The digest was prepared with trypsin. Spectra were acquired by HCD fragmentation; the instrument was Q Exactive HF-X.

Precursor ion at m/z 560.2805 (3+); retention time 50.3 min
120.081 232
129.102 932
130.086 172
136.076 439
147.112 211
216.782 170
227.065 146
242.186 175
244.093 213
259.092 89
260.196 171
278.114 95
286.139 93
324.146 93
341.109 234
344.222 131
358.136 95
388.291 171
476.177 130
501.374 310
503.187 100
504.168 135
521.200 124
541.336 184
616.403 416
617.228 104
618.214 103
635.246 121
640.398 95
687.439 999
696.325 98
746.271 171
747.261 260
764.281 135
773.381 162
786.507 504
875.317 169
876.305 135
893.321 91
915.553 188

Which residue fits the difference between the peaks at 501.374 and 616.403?
Taking the difference yields 115.029, in agreement with aspartate (D), residue mass 115.027.

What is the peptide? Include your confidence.
QDNYNEEVADLKLK
Certainty: very strong, 99%

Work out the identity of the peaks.
129.102 is y1-H2O | 130.086 is y1-NH3 | 136.076 is immonium Y | 147.112 is y1 | 227.065 is b2-NH3 | 242.186 is y2-H2O | 244.093 is b2 | 259.092 is EE internal | 260.196 is y2 | 278.114 is NY internal | 286.139 is VAD internal | 341.109 is b3-NH3 | 344.222 is y6²⁺ | 358.136 is b3 | 388.291 is y3 | 501.374 is y4 | 503.187 is b4-H2O | 504.168 is b4-NH3 | 521.200 is b4 | 616.403 is y5 | 617.228 is b5-H2O | 618.214 is b5-NH3 | 635.246 is b5 | 687.439 is y6 | 746.271 is b6-H2O | 747.261 is b6-NH3 | 764.281 is b6 | 786.507 is y7 | 875.317 is b7-H2O | 876.305 is b7-NH3 | 893.321 is b7 | 915.553 is y8

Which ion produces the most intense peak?
m/z 687.439 corresponds to y6, i.e. the last 6 residues (ADLKLK), charge 1+.

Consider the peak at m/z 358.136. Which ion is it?
What appears at m/z 358.136 is b3, namely the first 3 residues (QDN), charge 1+.

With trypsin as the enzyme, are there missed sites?
No cut occurred after K12, so the count is 1.

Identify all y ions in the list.
y1, y2, y3, y4, y5, y6, y7 and y8.